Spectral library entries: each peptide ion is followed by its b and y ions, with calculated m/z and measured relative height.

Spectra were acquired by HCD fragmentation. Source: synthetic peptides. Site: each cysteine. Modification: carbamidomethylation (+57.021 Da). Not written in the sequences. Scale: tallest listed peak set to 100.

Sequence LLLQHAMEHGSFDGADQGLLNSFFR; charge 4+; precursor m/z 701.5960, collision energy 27
175.12 5 <y1>
227.18 7 <b2>
322.19 7 <y2>
335.67 2 <y5++>
340.26 2 <b3>
392.21 6 <y6++>
448.75 2 <y7++>
468.32 1 <b4>
468.75 1 <b8++>
469.26 10 <y3>
477.26 1 <y8++>
512.91 2 <b14+++>
536.59 1 <b15+++>
537.28 1 <b9++>
541.29 2 <y9++>
556.29 25 <y4>
565.79 1 <b10++>
574.93 10 <b16+++>
605.38 2 <b5>
609.31 2 <b11++>
617.62 3 <b17+++>
636.63 22 <b18+++>
670.33 81 <y5>
676.41 2 <b6>
682.84 2 <b12++>
740.36 11 <b13++>
768.87 23 <b14++>
779.04 2 <b22+++>
783.41 75 <y6>
804.39 38 <b15++>
807.45 2 <b7>
861.90 37 <b16++>
896.50 8 <y7>
925.93 13 <b17++>
936.50 5 <b8>
953.52 23 <y8>
954.44 100 <b18++>
1010.98 25 <b19++>
1067.52 2 <b20++>
1073.56 2 <b9>
1081.58 1 <y9>
1130.58 1 <b10>
1168.06 1 <b22++>
1217.61 1 <b11>
1364.68 1 <b12>
1479.70 1 <b13>

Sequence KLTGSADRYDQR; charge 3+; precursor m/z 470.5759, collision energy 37
175.12 10 <y1>
242.19 3 <b2>
303.18 100 <y2>
343.23 1 <b3>
369.19 12 <y5++>
418.20 2 <y3>
426.70 1 <y6++>
462.22 1 <y7++>
487.29 1 <b5>
505.74 1 <y8++>
534.25 7 <y9++>
554.28 1 <b10++>
581.27 4 <y4>
584.77 31 <y10++>
641.31 22 <y11++>
673.35 1 <b7>
737.37 1 <y5>
1067.49 1 <y9>

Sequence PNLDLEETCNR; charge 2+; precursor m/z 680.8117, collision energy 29
175.12 5 <y1>
212.10 100 <b2>
289.16 4 <y2>
325.19 27 <b3>
440.21 43 <b4>
449.19 10 <y3>
550.24 30 <y4>
553.30 9 <b5>
575.26 2 <y9++>
632.29 1 <y10++>
679.28 43 <y5>
682.34 6 <b6>
808.33 70 <y6>
811.38 3 <b7>
912.43 1 <b8>
921.41 59 <y7>
1036.44 79 <y8>
1149.52 59 <y9>
1263.56 30 <y10>

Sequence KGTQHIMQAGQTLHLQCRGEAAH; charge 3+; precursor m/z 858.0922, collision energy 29
156.08 100 <y1>
552.29 11 <b5>
589.78 10 <y10++>
641.32 11 <b12++>
646.32 6 <y11++>
665.37 14 <b6>
766.39 25 <b14++>
789.38 10 <y14++>
796.41 12 <b7>
822.94 16 <b15++>
824.90 15 <y15++>
886.96 7 <b16++>
928.41 13 <y8>
954.45 28 <y17++>
995.51 7 <b9>
1010.99 20 <y18++>
1041.49 14 <y9>
1079.52 17 <y19++>
1178.55 14 <y10>
1209.10 36 <b22++>

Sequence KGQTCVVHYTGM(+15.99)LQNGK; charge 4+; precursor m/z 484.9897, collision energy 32
147.11 24 <y1>
186.12 14 <b2>
204.13 18 <y2>
280.16 5 <y5++>
318.18 29 <y3>
411.20 8 <b11+++>
415.23 3 <b4>
446.24 20 <y4>
455.73 23 <b8++>
460.21 17 <b12+++>
537.26 11 <b9++>
559.32 22 <y5>
575.26 8 <b5>
587.79 10 <b10++>
616.30 100 <b11++>
689.82 35 <b12++>
773.40 13 <b7>
910.46 11 <b8>

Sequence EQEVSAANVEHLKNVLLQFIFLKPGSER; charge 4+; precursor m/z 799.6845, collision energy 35
175.12 22 <y1>
225.13 3 <y6+++>
258.11 25 <b2>
273.14 3 <y5++>
304.16 3 <y2>
337.19 5 <y6++>
387.15 16 <b3>
448.22 4 <y4>
467.26 12 <y8++>
523.80 7 <y9++>
545.27 100 <y5>
597.34 7 <y10++>
661.37 8 <y11++>
673.36 40 <y6>
713.75 5 <y18+++>
717.91 9 <y12++>
774.45 8 <y13++>
786.45 32 <y7>
851.48 10 <y22+++>
875.16 12 <y23+++>
904.17 32 <y24+++>
933.52 54 <y8>
937.20 6 <y25+++>
945.05 8 <y16++>
1001.60 10 <y17++>
1046.60 24 <y9>
1075.57 5 <b19++>
1193.67 20 <y10>
1276.72 6 <y22++>
1321.73 9 <y11>
1434.81 5 <y12>

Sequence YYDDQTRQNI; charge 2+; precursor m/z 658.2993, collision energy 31
132.10 2 <y1>
246.14 3 <y2>
327.13 13 <b2>
374.20 1 <y3>
442.16 6 <b3>
530.30 10 <y4>
535.73 1 <b8++>
557.19 3 <b4>
576.77 1 <y9++>
592.75 1 <b9++>
631.35 17 <y5>
685.25 1 <b5>
759.41 22 <y6>
874.44 28 <y7>
942.40 5 <b7>
989.46 100 <y8>
1070.45 4 <b8>
1152.53 22 <y9>
1184.50 2 <b9>

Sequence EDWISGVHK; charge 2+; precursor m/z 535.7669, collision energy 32
147.11 38 <y1>
245.08 16 <b2>
284.17 24 <y2>
413.73 12 <y7++>
431.16 18 <b3>
440.26 20 <y4>
471.25 11 <y8++>
527.29 100 <y5>
640.38 47 <y6>
826.46 17 <y7>

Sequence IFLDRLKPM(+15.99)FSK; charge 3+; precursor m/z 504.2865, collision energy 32
147.11 6 <y1>
234.14 7 <y2>
261.16 14 <b2>
313.15 5 <y5++>
374.24 1 <b3>
381.21 7 <y3>
489.27 1 <b4>
511.79 9 <y8++>
528.25 2 <y4>
565.82 1 <b9++>
569.31 9 <y9++>
625.30 22 <y5>
625.85 71 <y10++>
639.36 1 <b10++>
645.37 5 <b5>
682.87 1 <b11++>
699.38 100 <y11++>
753.40 1 <y6>
758.46 2 <b6>
866.48 1 <y7>
886.55 5 <b7>
1022.58 1 <y8>
1137.61 1 <y9>